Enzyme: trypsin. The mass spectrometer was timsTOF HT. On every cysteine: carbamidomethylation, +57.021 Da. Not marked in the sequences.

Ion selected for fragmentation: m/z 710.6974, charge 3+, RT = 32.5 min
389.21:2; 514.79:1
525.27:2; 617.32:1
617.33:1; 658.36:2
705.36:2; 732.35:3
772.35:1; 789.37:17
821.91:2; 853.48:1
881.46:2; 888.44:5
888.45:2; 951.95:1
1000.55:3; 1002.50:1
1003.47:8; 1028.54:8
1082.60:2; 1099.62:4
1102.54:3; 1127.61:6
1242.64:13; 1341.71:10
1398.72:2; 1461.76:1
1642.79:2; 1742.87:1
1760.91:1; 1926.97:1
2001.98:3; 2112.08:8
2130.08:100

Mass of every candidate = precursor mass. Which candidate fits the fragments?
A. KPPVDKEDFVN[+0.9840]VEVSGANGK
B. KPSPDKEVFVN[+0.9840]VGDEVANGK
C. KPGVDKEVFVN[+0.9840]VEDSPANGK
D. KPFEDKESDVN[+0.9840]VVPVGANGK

B, i.e. KPSPDKEVFVN[+0.9840]VGDEVANGK.

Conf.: 99%
Annotation: 389.21 [y4], 525.27 [b5], 617.32 [y6], 732.35 [y7], 772.35 [y8-NH3], 789.37 [y8], 821.91 [b15^2], 853.48 [a8], 881.46 [b8], 888.44 [y9], 1000.55 [a9], 1003.47 [y10], 1028.54 [b9], 1099.62 [a10], 1102.54 [y11], 1127.61 [b10], 1242.64 [b11], 1341.71 [b12], 1398.72 [b13], 1642.79 [b15], 2001.98 [y19], 2130.08 [precursor]